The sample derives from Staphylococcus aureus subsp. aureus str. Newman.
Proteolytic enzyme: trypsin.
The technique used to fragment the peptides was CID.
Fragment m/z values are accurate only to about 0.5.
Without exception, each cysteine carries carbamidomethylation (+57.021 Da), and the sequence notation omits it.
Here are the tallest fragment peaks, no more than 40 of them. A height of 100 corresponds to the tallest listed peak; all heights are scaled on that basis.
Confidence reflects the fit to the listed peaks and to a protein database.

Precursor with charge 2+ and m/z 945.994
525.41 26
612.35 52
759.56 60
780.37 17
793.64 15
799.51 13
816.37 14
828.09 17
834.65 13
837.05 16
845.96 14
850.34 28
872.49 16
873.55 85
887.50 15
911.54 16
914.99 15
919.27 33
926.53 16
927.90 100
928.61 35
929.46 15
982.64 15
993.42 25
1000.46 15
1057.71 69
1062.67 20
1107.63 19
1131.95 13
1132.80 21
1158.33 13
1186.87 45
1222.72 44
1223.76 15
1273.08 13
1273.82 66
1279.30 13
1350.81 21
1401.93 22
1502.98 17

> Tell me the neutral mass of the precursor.
The calculation (m/z − 1.00728) × 2 returns 1889.973 Da.

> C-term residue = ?
R = arginine.

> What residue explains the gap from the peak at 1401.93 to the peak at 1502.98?
Gap of 101.05 observed, consistent with residue mass 101.05 for threonine (T).

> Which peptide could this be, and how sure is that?
ISTSTQSEIANFSGLLGR(+10.01)
Match probability: 0.99

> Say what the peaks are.
525.41 y5; 612.35 y6; 759.56 y7; 816.37 b8-H2O; 834.65 b8; 845.96 y16++; 873.55 y8; 1057.71 y10; 1132.80 b11; 1186.87 y11; 1273.82 y12; 1401.93 y13; 1502.98 y14

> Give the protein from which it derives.
ABC transporter ATP-binding protein (NWMN_0613, A0A0H3KEV4), residues 183 to 200.